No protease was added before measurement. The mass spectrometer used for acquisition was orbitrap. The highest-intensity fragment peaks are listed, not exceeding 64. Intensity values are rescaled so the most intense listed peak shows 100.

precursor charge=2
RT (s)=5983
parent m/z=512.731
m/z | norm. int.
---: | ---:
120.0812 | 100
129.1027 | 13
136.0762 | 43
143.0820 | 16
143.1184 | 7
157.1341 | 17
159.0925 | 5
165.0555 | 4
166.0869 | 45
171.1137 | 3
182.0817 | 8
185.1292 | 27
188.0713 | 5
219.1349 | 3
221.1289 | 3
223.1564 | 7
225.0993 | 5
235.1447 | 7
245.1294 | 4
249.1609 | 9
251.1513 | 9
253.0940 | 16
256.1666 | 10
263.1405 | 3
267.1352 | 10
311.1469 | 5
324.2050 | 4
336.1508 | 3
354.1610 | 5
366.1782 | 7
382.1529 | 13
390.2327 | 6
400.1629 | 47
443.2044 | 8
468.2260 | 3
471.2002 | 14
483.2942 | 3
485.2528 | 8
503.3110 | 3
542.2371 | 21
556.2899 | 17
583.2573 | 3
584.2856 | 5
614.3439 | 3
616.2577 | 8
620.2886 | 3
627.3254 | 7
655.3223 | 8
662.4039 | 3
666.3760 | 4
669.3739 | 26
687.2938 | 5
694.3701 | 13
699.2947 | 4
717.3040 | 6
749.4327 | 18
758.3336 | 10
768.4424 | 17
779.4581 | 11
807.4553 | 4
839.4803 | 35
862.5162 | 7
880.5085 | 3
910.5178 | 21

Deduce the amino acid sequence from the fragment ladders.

Neutral mass 1023.447 Da (precursor m/z 512.731, 2+).

y ions in order from the C-terminus, measured from water plus a proton (19.018):
y1 166.0869: +147.0691 = F
y2 267.1352: +101.0483 = T
y 620.2886: +353.1534 = an unassigned stretch
Intact peptide (MH+) less the final y ion: 404.17 = an unassigned stretch

b ions read from the N-terminal end; the starting point is a proton (1.007):
b2 143.0820: +142.0747 = possibly A + A
b 542.2371: +399.1551 = an unassigned stretch
b 655.3223: +113.0852 = L/I
b 758.3336: +103.0113 = C
Final b -> MH+ less water: 248.11 = a mass that would fit F + T

Across the two ladders, b 143.0820 to the complement of y 620.2886: 262.09 = a mass that would fit D + F, or M + M
Across the two ladders, b 542.2371 to the complement of y 620.2886: 137.06 = H

Together the steps give {142.0747}{262.09}HLCTF, with each open stretch written as its mass. Leu and Ile weigh the same, so both are written L.

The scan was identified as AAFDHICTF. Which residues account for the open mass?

- AA: calculated 142.074, observed 142.0747
- FD: calculated 262.095, observed 262.09
The whole peptide comes to 1023.448 Da, against 1023.447 measured.

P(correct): 99%
Fragment annotation: 120.0812 = imm F, 143.0820 = b2, 166.0869 = y1, 267.1352 = y2, 354.1610 = internal HIC, 366.1782 = internal DHI, 400.1629 = internal FDH, 471.2002 = internal AFDH, 542.2371 = b5, 620.2886 = y5, 627.3254 = a6, 655.3223 = b6, 717.3040 = y6-H2O, 758.3336 = b7
Likely co-fragmented peptide: IAAVIARFY, charge 2, m/z 512.30; its peaks: 182.0817 = y1, 185.1292 = b2, 256.1666 = b3, 485.2528 = y3, 556.2899 = y4, 669.3739 = y5, 768.4424 = y6, 839.4803 = y7, 910.5178 = y8